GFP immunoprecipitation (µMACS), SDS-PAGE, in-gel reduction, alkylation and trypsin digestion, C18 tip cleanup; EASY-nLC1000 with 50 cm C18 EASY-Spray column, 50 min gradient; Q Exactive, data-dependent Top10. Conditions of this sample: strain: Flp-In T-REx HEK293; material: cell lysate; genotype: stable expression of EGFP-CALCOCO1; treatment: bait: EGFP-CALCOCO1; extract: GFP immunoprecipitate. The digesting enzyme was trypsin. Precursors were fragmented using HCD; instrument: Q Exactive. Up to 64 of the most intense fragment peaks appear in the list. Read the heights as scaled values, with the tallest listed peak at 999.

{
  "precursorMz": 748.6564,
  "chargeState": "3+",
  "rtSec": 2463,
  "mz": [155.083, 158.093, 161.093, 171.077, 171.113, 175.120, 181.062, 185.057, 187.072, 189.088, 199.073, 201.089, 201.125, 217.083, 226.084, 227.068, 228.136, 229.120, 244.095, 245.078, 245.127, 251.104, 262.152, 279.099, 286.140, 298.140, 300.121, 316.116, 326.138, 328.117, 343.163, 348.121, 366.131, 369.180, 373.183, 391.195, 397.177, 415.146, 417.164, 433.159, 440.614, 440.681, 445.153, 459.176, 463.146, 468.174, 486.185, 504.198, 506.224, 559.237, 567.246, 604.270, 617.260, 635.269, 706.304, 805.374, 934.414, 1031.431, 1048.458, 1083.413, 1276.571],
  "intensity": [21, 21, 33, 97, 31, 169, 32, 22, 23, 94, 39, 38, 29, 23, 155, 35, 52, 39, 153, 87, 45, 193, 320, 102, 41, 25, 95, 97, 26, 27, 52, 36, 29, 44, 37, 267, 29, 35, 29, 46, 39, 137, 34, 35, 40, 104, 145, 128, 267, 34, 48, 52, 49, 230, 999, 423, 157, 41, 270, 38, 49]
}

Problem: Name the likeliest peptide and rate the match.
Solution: STEDAVDYSDINEVAEDESR
Conf.: confident

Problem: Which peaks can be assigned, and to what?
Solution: 158.093 y1-NH3; 161.093 a2; 171.077 b2-H2O; 171.113 int AV; 175.120 y1; 187.072 int DA; 189.088 b2; 199.073 int ES-H2O; 201.089 int AE; 201.125 int DI-CO; 217.083 int ES; 226.084 int NE-H2O; 227.068 int ED-H2O; 228.136 int IN; 229.120 int DI; 244.095 int NE; 245.078 int ED; 245.127 y2-NH3; 251.104 int YS; 262.152 y2; 279.099 int DY; 286.140 int DAV; 300.121 b3-H2O; 316.116 int EDA; 343.163 int DIN; 348.121 int DYS-H2O; 366.131 int DYS; 373.183 y3-H2O; 391.195 y3; 415.146 b4-H2O; 417.164 int TEDA; 433.159 b4; 486.185 b5-H2O; 504.198 b5; 506.224 y4; 617.260 y5-H2O; 635.269 y5; 706.304 y6; 805.374 y7; 934.414 y8; 1031.431 y9-NH3; 1048.458 y9; 1083.413 b10; 1276.571 y11